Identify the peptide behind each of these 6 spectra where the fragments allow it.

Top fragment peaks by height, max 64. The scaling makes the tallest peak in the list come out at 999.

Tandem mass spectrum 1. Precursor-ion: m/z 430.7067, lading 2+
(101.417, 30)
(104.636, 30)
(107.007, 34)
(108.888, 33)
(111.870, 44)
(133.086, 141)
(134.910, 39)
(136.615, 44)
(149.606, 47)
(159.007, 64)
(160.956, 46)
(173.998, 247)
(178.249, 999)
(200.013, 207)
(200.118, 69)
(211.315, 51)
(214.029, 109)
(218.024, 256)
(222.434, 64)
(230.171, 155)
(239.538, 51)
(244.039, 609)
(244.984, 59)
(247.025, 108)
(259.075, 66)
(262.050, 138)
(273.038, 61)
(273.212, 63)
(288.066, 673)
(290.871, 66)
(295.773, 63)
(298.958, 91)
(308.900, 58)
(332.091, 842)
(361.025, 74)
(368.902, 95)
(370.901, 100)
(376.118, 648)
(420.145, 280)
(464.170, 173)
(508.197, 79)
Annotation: none
Best candidate: unknown

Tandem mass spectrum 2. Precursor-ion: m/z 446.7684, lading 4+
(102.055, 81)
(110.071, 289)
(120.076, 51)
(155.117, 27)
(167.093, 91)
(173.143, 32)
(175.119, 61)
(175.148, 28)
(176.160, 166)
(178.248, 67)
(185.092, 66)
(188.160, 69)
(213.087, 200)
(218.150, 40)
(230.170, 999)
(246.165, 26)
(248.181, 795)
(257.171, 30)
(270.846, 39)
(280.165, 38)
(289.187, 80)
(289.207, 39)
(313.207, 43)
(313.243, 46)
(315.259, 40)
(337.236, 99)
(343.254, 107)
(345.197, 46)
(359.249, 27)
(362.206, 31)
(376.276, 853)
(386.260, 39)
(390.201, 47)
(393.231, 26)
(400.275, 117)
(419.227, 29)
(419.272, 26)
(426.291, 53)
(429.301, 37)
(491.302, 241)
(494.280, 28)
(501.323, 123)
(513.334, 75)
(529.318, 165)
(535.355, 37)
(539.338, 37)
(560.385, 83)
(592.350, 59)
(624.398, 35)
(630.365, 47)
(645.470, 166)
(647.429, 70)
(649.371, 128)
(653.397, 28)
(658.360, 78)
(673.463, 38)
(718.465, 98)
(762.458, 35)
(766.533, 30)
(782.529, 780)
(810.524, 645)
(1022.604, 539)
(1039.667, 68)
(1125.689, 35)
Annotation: none
Best candidate: no reliable match

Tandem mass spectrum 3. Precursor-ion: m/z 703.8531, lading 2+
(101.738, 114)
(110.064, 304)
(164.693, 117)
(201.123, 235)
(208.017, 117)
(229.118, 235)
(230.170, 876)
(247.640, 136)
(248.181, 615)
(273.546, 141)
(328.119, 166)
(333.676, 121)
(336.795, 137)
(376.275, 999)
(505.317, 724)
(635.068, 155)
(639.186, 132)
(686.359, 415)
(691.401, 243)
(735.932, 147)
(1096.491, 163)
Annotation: none
Best candidate: none found

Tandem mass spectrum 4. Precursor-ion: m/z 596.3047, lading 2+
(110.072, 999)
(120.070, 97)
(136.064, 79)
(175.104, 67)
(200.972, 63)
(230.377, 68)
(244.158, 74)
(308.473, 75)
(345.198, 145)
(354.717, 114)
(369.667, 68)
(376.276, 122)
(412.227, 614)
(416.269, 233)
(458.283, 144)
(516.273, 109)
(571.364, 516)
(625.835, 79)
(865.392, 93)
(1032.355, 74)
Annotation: none
Best candidate: unknown

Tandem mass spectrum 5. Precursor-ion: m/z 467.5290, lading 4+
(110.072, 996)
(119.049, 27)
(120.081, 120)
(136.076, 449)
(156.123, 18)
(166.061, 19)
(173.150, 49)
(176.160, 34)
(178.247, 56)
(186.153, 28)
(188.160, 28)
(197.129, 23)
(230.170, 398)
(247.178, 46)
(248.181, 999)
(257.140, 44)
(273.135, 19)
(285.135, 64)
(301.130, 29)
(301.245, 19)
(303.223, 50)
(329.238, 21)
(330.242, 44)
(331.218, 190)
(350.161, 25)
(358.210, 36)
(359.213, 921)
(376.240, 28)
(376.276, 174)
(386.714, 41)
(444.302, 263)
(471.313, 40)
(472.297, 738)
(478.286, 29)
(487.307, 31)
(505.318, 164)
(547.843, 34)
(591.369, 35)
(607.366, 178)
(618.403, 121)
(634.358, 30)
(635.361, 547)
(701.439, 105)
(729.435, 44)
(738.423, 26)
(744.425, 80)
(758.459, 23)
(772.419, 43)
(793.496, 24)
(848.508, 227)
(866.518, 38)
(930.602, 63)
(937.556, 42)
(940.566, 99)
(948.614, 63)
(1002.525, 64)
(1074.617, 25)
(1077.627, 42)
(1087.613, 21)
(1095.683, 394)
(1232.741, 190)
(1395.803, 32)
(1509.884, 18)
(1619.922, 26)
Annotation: 376.28 [y1], 1395.80 [y7], 359.21 [b1], 472.30 [b2], 930.60 [b4], 444.30 [a2], 230.17 [cleaved tag]
Best candidate: [+229.1629]-ELK[+229.1629]TM[+15.9949]EERK[+229.1629]
Chance of being right: 65%
Could also be: [+229.1629]-ELK[+229.1629]TM[+15.9949]EREK[+229.1629] (confidence 10%)

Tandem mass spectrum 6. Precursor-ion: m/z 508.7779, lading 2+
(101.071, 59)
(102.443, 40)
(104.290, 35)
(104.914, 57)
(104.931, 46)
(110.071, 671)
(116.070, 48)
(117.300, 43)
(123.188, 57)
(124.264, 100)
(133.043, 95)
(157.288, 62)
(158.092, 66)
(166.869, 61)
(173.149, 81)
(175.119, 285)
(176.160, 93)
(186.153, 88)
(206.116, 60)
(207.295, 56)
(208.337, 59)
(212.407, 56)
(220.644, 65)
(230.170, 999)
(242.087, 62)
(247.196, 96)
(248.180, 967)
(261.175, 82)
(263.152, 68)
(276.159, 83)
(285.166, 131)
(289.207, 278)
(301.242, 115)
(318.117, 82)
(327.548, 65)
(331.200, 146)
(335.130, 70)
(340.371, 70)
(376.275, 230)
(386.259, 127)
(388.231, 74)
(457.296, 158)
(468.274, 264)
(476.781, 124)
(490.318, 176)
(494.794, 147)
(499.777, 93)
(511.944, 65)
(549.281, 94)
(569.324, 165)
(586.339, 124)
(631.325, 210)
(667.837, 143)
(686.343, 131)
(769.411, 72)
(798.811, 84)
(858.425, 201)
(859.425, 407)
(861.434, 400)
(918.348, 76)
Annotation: none
Best candidate: not identified

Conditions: Source species: Homo sapiens. Digestion was done with trypsin. For these measurements the instrument was Q Exactive.